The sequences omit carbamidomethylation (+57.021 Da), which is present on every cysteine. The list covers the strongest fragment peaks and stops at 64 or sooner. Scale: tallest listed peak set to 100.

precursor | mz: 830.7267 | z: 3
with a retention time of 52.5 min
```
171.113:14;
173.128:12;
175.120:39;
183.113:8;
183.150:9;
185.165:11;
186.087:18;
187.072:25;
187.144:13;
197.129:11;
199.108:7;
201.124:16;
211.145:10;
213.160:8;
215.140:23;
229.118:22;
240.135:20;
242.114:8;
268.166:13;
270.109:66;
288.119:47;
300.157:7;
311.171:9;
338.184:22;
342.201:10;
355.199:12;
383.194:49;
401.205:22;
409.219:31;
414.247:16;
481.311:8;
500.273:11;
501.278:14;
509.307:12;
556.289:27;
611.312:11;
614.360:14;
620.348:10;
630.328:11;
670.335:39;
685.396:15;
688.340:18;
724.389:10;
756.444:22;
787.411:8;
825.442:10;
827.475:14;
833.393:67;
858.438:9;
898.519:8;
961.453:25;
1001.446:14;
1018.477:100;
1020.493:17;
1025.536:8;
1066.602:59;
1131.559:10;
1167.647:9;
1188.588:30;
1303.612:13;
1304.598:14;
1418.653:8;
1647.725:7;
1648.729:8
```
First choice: DATIVELTNDN(deam)DGLGQYNFAYR (confidence 50%); else DATIVELTNDNDGLGQYNFAYR with an M+1 precursor (confidence 30%); else DATIVELTN(deam)DNDGLGQYNFAYR (confidence 15%)
Explained peaks for the first candidate: [(175.120, "y1"), (338.184, "y2"), (409.219, "y3"), (556.289, "y4"), (670.335, "y5"), (833.393, "y6"), (961.453, "y7"), (1018.477, "y8"), (1131.559, "y9"), (1188.588, "y10"), (1303.612, "y11"), (1418.653, "y12"), (1647.725, "y14"), (187.072, "b2"), (288.119, "b3"), (401.205, "b4"), (500.273, "b5"), (1001.446, "y8-NH3"), (270.109, "b3-H2O"), (383.194, "b4-H2O"), (611.312, "b6-H2O"), (724.389, "b7-H2O"), (825.442, "b8-H2O"), (171.113, "internal GL"), (185.165, "internal IV-CO"), (186.087, "internal GQ"), (187.144, "internal TI-CO"), (197.129, "internal TI-H2O"), (201.124, "internal VE-CO"), (213.160, "internal IV"), (215.140, "internal TI"), (229.118, "internal VE"), (342.201, "internal IVE"), (1648.729, "y14 isotope")]

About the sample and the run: Recorded for this sample: material: dried whole insect powder. The digest was prepared with trypsin. The experiment used Q Exactive HF as its mass spectrometer.